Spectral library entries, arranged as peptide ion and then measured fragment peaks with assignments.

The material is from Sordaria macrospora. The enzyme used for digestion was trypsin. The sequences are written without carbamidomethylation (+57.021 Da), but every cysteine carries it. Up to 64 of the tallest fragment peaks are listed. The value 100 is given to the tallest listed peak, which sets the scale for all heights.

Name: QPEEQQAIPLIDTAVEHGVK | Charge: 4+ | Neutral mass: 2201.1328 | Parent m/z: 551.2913
   mass/charge      Abundance            ion
--------------------------------------------
        183.15             90 IP-CO internal
        186.09              8
        196.42              5
        199.18              8
        208.11              4         b2-H2O
        209.09              7         b2-NH3
        211.14             80    IP internal
        240.10              7
        241.08              6 EE-H2O internal
        249.16             38
        257.12              5    QQ internal
        259.09              8    EE internal
        285.16             19           y5^2
        303.20              9             y3
        324.23             10   IPL internal
        338.13              8         b3-NH3
        345.21              9
        351.13              5
        369.14              7
        373.22              9
        439.19              4
        439.25             16  PLID internal
        440.26             32             y4
        466.19              7         b4-H2O
        467.18             10         b4-NH3
        483.22              4
        484.21             13             b4
        501.23              6
        553.30              4
        569.30             20             y5
        577.22              4
        594.25             10         b5-H2O
        595.23             19         b5-NH3
        612.26             36             b5
        629.29             18
        640.36              6
        668.37             24             y6
        717.43             21
        722.31             17         b6-H2O
        723.30             27         b6-NH3
        739.41             17             y7
        740.31             44
        765.35              5
        766.36              7
        776.32              5
        793.35             23         b7-H2O
        794.33             44         b7-NH3
        809.38              7
        811.36             49             b7
        823.40              6
        840.46             45             y8
        845.49             15
        846.48              7
        906.44              5         b8-H2O
        922.46              8
        937.46              8
        955.48             90             y9
        992.56             30
       1033.54              5
       1050.55              7        y10-H2O
       1068.57            100            y10
       1091.62             17
       1181.65             15            y11
       1278.71             43            y12
$$$$
Confidence: 0.99

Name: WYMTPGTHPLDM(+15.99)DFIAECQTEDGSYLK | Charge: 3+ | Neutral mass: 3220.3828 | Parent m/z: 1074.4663
   mass/charge      Abundance            ion
--------------------------------------------
        233.09              5
        250.12             11
        260.11              8
        260.20              7             y2
        277.13              8
        289.10              6    CQ internal
        305.13             39
        322.15             94             a2
        333.12              9
        350.15             56             b2
        393.19              9  PGTH internal
        423.26             13             y3
        435.27              8
        481.19             13             b3
        567.31             49             y5
        625.27              7
        646.30             10
        682.34             19             y6
        811.37             18             y7
        834.44             15
        912.43             51             y8
        957.41              5
        980.41             12
       1004.55             17
       1023.46             14         y9-NH3
       1040.48             15             y9
       1097.52              5
       1099.51              6
       1100.50              5
       1127.48             13
       1146.61             16
       1158.58              7
       1200.53             48            y10
       1202.51             10
       1240.55             10
       1241.57              8
       1275.65             10
       1289.57             19
       1311.56             17        y11-H2O
       1318.69              5
       1320.58             16          y23^2
       1321.07             13
       1321.59             18
       1329.56             42            y11
       1331.56             12
       1377.67             16
       1400.60            100            y12
       1403.72              6
       1404.70              7
       1405.10              5
       1405.64             14
       1432.68             19
       1433.67             65
       1437.64             22
       1513.66              8            y13
       1514.66             10          y13+i
       1664.71              5
       1788.85              6
       1789.84             12
       1790.89              9
       1791.86              5
       2184.97              5
       2247.96              6            y19
       2248.94             12          y19+i
$$$$
Confidence: 0.99

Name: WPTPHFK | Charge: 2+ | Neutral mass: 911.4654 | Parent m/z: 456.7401
   mass/charge      Abundance            ion
--------------------------------------------
         72.08             11
         74.06              2          imm T
         84.08             17      imm K-NH3
         86.10             47
        110.07             10          imm H
        115.09              3
        120.08             15          imm F
        129.10             16         y1-H2O
        130.06             11
        130.09              8         y1-NH3
        132.08             32
        136.08              8
        139.12             29
        147.11             11             y1
        158.06             13
        159.09            100          imm W
        166.06              2
        170.06             68
        171.11              7 PT-CO internal
        173.13              4
        175.12              3
        181.10              2 PT-H2O internal
        183.15              2
        196.41              3
        199.11              7    PT internal
        207.12              4 PH-CO internal
        227.12              5
        235.12             21    PH internal
        239.12              6
        242.15              2
        249.16              3
        255.11              3
        256.14              3             a2
        284.14              6             b2
        294.18             15             y2
        296.14              2
        301.84              3
        306.17              2       y5-H2O^2
        318.15              2 TPH-H2O internal
        324.13              3
        336.17              2   TPH internal
        363.70             13           y6^2
        382.18              2   PHF internal
        382.69              5
        431.24             14             y3
        433.23              5
        439.22              9
        448.23             26 precursor-NH3^2
        471.19              5
        510.28              4         y4-H2O
        528.29             51             y4
        540.28              3
        562.27              2
        569.26              8
        580.28              4
        602.27              3
        607.34              3
        611.33              3         y5-H2O
        629.34              6             y5
        639.32             11
        708.38              8         y6-H2O
        726.39             29             y6
        738.39              3
        764.37              4
$$$$
Confidence: 0.99

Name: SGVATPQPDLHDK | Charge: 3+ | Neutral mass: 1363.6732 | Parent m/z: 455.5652
   mass/charge      Abundance            ion
--------------------------------------------
        110.07              7          imm H
        111.04              4
        115.09             14
        117.07              6             a2
        120.08              3
        129.05              8
        129.07              3
        129.10             23         y1-H2O
        130.09              5         y1-NH3
        136.08              3
        143.12              2 VA-CO internal
        145.06              9             b2
        145.10              5 AT-CO internal
        147.07              6
        147.11              7             y1
        157.10              4    GV internal
        171.11              8    VA internal
        173.09              6    AT internal
        177.10              2
        185.16              2
        198.12              8
        199.11              7    TP internal
        201.12             13
        203.10              4
        216.14              2             a3
        226.12             36         b3-H2O
        228.13              2   GVA internal
        244.13             12             b3
        251.15              3    LH internal
        253.09              3    HD internal
        256.65              2           y4^2
        262.14              6             y2
        265.65              2
        315.17              4             b4
        362.69              4           y6^2
        366.18              5   DLH internal
        370.21              2
        388.22              2             a5
        398.20             14         b5-H2O
        399.20              6             y3
        416.21             10             b5
        435.24              4
        457.72             10
        463.23              6  PDLH internal
        475.24             16           y8^2
        512.28             16             y4
        525.76              4           y9^2
        552.27              3          b11^2
        578.26             11 PDLHD internal
        596.27              2
        617.30              2
        627.31              5             y5
        634.31              2
        651.34              2
        675.35              2
        688.33              3
        706.35              7         y6-H2O
        724.36            100             y6
        753.40             10
        834.41              8         y7-H2O
        835.39              9         b9-H2O
        850.45             10
        949.47             17             y8
        950.46              2
$$$$
Confidence: 0.99